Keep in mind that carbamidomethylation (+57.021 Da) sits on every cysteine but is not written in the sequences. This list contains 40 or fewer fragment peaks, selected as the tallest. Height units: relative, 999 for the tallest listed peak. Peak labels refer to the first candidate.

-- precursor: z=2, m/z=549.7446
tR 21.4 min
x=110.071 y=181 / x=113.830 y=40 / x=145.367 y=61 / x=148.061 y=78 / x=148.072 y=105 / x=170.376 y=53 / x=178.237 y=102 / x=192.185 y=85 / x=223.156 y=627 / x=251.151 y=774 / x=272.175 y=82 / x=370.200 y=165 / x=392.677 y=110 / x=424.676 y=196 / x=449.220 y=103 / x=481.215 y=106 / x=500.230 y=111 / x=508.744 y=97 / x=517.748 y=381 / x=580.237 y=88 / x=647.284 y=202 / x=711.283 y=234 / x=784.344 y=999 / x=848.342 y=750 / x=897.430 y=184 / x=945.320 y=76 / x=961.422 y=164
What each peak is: 110.071 -> imm H | 223.156 -> a2 | 251.151 -> b2 | 370.200 -> b3-H2O | 392.677 -> y6-CH4SO++ | 424.676 -> y6++ | 449.220 -> y7-CH4SO++ | 481.215 -> y7++ | 517.748 -> parent-CH4SO++ | 580.237 -> y4 | 647.284 -> y5-CH4SO | 711.283 -> y5 | 784.344 -> y6-CH4SO | 848.342 -> y6 | 897.430 -> y7-CH4SO | 961.422 -> y7
Peptide call: HLHMEM[+15.9949]ER
Posterior probability: 85%
Alternative assignments: HLHM[+15.9949]EMER (confidence 15%)
Chemical formula: C44H71N15O14S2
Precursor error: +0.0 ppm
Explained intensity: 86%
Backbone bonds with an ion: 4 of 7
From protein: Large ribosomal subunit protein uL6 (rpl-9, Q95Y90)
Location: 40-47
Species: Caenorhabditis elegans
Neutral mass: 1097.475 Da
Residues whose order the peaks leave open: E5-R8

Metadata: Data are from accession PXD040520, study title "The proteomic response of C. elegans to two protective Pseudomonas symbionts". Source organism: Caenorhabditis elegans. The sample: material: whole body; genotype: wild type; treatment: Escherichia coli OP50 (control); time: 12 h post L4 (young adult); medium: peptone-free medium plates. The digestion used trypsin. Measured on Orbitrap Fusion Lumos (HCD).